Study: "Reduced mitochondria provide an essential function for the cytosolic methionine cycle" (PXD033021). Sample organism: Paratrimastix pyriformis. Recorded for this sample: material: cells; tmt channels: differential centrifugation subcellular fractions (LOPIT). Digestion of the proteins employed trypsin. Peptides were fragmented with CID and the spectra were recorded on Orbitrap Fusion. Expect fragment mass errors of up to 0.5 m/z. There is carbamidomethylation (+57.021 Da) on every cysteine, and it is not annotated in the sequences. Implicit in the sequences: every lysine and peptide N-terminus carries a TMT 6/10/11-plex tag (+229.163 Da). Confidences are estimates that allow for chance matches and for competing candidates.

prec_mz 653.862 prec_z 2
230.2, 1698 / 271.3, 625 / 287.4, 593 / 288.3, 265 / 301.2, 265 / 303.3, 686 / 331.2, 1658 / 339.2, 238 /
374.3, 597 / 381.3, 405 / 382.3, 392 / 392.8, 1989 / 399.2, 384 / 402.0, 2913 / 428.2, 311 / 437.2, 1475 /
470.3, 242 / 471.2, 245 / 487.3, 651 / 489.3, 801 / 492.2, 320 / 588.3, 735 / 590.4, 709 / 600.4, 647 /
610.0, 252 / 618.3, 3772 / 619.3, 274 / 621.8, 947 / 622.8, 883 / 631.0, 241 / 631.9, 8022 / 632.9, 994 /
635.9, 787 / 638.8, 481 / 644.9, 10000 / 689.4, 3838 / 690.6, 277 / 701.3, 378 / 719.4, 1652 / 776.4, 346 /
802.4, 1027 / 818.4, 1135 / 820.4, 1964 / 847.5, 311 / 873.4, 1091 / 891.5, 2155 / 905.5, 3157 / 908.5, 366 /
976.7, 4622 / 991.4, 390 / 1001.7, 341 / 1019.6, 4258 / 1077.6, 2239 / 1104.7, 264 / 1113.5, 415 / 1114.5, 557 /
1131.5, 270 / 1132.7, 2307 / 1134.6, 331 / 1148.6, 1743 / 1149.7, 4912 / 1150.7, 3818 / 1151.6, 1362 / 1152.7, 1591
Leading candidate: TASETTAQLR
Conf.: 0.99
Formula: C51[13C]4H96N15[15N]O20; Explained intensity: 55%; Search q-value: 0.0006; Organism: Paratrimastix pyriformis; Observed mass: 1305.709 Da
Assignments:
271.3 → y2-17
303.3 → a1
331.2 → b1
374.3 → a2
399.2 → y3-17
470.3 → y4-17
471.2 → b3-18
487.3 → y4
489.3 → b3
588.3 → y5
590.4 → a4
600.4 → b4-18
618.3 → b4
619.3 → b4 13C
644.9 → p-18^2+
689.4 → y6
690.6 → y6 13C
701.3 → b5-18
719.4 → b5
802.4 → b6-18
818.4 → y7
820.4 → b6
873.4 → b7-18
891.5 → b7
905.5 → y8
976.7 → y9
1019.6 → b8
1104.7 → a9
1114.5 → b9-18
1132.7 → b9